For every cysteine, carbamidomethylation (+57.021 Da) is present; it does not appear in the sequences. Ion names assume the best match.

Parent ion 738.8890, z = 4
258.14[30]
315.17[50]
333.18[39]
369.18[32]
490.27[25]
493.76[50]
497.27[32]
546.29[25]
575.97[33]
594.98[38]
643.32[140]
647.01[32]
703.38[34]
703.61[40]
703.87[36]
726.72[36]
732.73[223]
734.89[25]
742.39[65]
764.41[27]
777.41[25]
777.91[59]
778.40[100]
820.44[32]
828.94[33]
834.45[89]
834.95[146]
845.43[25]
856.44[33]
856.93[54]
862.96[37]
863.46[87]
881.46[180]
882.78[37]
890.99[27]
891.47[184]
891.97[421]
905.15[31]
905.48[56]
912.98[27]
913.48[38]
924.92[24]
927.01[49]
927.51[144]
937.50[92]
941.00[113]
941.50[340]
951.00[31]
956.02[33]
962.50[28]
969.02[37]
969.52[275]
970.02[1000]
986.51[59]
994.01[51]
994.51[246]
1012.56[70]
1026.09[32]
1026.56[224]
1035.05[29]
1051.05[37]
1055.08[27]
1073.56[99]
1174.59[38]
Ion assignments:
493.76: y8 2+
643.32: y5
703.38: y26 4+
742.39: y6
881.46: y24 3+
937.50: y26 3+
986.51: y8
1174.59: y10
Peptide matches:
1. AAPAPAAEKPVEKPGHQVTSPFVGTFYR | 90%
PTMs: none; Calculated mass: 2951.5294 Da; Mass error: -0.8 ppm; Explained intensity: 11%; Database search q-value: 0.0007; Precursor neutral mass: 2951.527 Da; Cleavage: one end was not made by the enzyme

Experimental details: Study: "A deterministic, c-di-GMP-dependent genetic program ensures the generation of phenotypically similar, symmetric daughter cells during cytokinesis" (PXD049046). organism=Myxococcus xanthus. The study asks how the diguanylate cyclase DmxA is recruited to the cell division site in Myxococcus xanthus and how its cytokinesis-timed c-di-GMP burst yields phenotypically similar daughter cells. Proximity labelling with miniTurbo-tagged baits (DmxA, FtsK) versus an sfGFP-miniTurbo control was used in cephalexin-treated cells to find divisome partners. Recorded for this sample: material: cells; treatment: biotin 100 µM and cephalexin 35 µg/ml; time: 4 h; medium: 1% CTT liquid medium; extract: streptavidin enrichment of biotinylated proteins, on-bead tryptic digest. Enzyme used for proteolysis: trypsin. Acquisition details: instrument Orbitrap Exploris 480, fragmentation HCD.